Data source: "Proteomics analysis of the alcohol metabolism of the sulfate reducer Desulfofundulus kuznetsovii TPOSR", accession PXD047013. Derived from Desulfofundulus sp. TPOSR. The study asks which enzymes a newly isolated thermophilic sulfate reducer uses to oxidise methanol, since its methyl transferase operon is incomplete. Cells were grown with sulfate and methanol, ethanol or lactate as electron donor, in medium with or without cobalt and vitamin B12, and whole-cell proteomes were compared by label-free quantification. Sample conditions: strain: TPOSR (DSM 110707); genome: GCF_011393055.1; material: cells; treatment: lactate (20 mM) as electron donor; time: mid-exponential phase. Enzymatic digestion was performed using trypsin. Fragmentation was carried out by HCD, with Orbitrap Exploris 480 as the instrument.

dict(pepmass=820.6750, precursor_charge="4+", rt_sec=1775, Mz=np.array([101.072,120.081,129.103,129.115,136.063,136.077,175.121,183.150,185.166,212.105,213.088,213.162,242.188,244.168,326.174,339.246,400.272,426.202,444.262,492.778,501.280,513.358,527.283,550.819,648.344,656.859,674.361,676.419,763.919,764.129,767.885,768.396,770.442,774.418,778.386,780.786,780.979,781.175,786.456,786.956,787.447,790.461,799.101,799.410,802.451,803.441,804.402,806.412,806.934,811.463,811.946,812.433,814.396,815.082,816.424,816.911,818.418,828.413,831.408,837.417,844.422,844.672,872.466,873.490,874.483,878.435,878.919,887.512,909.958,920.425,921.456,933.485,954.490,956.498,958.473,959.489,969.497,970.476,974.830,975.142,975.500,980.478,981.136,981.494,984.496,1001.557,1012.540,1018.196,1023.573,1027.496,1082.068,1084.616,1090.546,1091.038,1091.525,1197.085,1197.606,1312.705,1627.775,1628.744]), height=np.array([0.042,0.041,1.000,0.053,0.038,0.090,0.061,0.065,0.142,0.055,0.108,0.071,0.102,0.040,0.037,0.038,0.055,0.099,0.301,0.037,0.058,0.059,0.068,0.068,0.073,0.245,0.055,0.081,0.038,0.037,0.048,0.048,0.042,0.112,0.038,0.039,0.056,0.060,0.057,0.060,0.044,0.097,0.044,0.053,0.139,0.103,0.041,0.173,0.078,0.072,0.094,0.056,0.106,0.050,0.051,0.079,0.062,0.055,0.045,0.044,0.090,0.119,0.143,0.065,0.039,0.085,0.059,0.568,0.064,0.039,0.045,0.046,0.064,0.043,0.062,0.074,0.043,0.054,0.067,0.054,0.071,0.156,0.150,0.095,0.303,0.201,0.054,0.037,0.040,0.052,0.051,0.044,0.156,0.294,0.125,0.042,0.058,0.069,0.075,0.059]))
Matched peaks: [(244.168, "y2"), (400.272, "y3"), (513.358, "y4"), (676.419, "y5"), (790.461, "y6"), (887.512, "y7"), (444.262, "y7++"), (1001.557, "y8"), (501.280, "y8++"), (550.819, "y9++"), (1312.705, "y11"), (656.859, "y11++"), (980.478, "y25+++"), (213.162, "b2"), (984.496, "b17++"), (1090.546, "b19++"), (1197.085, "b21++"), (129.103, "y1-H2O"), (492.778, "y8-NH3++"), (648.344, "y11-NH3++"), (806.412, "y14-H2O++"), (975.500, "b17-H2O++"), (185.166, "a2"), (816.424, "p-NH3++++"), (326.174, "int PLD"), (426.202, "int PDVN"), (101.072, "immonium Q"), (120.081, "immonium F"), (129.115, "immonium R"), (136.077, "immonium Y")]
ID: VLKPLDTFEQYKGMTTDPDVNPNYIRPK
Est. probability: 0.90
Other possibilities: nothing close
Mods: none; Theoretical neutral mass: 3278.6645 Da; Explained intensity: 48%; Bonds covered: 11 of 27; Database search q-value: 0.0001; Protein match: Adenylylsulfate reductase subunit A (SAMN02745219_03058, A0A1M6L506); Residues: 475-502; Measured neutral mass: 3278.671 Da; Residues whose order the peaks leave open: V1-L2, P4-D17, P18-D19, P27-K28